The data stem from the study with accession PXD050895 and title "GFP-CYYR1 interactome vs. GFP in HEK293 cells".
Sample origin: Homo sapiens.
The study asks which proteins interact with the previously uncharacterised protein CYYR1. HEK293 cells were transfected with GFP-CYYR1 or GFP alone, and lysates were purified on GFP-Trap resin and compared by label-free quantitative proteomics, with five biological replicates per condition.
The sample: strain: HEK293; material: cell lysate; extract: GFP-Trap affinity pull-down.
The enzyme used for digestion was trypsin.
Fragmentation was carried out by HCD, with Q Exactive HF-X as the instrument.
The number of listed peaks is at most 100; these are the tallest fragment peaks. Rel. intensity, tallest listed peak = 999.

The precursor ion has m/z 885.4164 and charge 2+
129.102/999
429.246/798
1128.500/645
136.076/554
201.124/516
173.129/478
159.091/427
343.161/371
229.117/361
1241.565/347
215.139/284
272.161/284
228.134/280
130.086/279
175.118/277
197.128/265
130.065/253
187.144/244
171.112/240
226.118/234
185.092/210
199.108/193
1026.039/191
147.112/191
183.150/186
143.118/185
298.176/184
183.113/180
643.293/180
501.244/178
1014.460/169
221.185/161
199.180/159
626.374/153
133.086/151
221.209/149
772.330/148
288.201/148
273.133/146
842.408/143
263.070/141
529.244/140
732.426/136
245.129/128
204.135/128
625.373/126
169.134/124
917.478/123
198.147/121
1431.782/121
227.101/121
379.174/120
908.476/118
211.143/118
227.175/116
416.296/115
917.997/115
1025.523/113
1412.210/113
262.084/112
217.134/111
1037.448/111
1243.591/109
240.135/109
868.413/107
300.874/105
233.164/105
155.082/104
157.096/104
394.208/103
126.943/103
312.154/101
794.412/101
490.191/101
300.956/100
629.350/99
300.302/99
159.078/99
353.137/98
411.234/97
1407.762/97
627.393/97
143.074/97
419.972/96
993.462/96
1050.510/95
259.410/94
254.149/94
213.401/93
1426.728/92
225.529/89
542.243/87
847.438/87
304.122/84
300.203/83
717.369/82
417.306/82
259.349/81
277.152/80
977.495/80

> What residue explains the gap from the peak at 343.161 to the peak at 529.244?
Difference 186.083, in line with tryptophan (W) (residue mass 186.079).

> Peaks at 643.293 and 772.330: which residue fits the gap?
The separation is 129.037, consistent with glutamate (E) at residue mass 129.043.

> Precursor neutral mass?
1768.818 Da = 2 × (m/z − 1.00728).

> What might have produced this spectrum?
1. LDNWLNELETYCTR, probability 0.90

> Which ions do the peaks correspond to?
175.118 is y1 +R, 379.174 is y3 +CT, 542.243 is y4 +Y, 643.293 is y5 +T, 772.330 is y6 +E, 1014.460 is y8 +EL, 1128.500 is y9 +N, 1241.565 is y10 +L, 229.117 is b2 +LD, 343.161 is b3 +N, 529.244 is b4 +W, 201.124 is a2, 501.244 is a4, 136.076 is imm Y, 159.091 is imm W

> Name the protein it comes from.
Ras-related protein Rab-18 (RAB18, Q9NP72), residues 99 to 112.

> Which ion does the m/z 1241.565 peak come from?
mz=1241.565; ion=y10; description=the last 10 residues (LNELETYCTR), charge 1+